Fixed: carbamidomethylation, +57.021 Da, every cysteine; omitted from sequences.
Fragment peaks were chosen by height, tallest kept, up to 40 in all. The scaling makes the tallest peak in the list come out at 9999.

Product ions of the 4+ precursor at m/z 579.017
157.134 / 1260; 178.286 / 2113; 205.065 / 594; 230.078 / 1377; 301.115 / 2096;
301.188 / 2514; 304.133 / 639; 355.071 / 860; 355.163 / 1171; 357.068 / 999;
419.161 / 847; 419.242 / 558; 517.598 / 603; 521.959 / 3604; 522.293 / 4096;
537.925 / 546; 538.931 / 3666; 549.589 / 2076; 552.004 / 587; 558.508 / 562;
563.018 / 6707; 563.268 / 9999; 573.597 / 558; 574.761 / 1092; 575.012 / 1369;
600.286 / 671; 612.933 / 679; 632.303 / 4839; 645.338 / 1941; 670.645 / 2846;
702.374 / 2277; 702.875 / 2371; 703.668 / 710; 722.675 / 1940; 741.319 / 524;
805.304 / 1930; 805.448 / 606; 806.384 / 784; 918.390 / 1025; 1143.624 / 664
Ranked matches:
* M[Oxidation]GVDPWHNW[Dioxidation]EAHYEVLPGK: 30%
Observed mass: 2312.039 Da
Peaks accounted for:
157.134 / 1260 ?; 178.286 / 2113 ?; 205.065 / 594 b2+; 230.078 / 1377 ?; 301.115 / 2096 ?;
301.188 / 2514 y3+; 304.133 / 639 b3+; 355.071 / 860 ?; 355.163 / 1171 b4-CH4SO+; 357.068 / 999 ?;
419.161 / 847 b4+; 419.242 / 558 ?; 517.598 / 603 ?; 521.959 / 3604 ?; 522.293 / 4096 ?;
537.925 / 546 y13+++; 538.931 / 3666 ?; 549.589 / 2076 ?; 552.004 / 587 ?; 558.508 / 562 ?;
563.018 / 6707 precursor-CH4SO++++; 563.268 / 9999 precursor-CH4SO++++ isotope; 573.597 / 558 ?; 574.761 / 1092 precursor-NH3++++; 575.012 / 1369 precursor-NH3++++ isotope;
600.286 / 671 ?; 612.933 / 679 ?; 632.303 / 4839 y15+++; 645.338 / 1941 ?; 670.645 / 2846 y16+++;
702.374 / 2277 ?; 702.875 / 2371 ?; 703.668 / 710 y17+++; 722.675 / 1940 y18+++; 741.319 / 524 ?;
805.304 / 1930 ?; 805.448 / 606 y7+; 806.384 / 784 y13++; 918.390 / 1025 ?; 1143.624 / 664 ?

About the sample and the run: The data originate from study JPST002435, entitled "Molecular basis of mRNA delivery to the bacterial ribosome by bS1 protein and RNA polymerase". The sample was prepared from Escherichia coli. Recorded for this sample: fraction: peptide SEC fraction 10. Proteins were cut into peptides with trypsin. The instrument in this experiment was Orbitrap Fusion Lumos; ions were fragmented by HCD.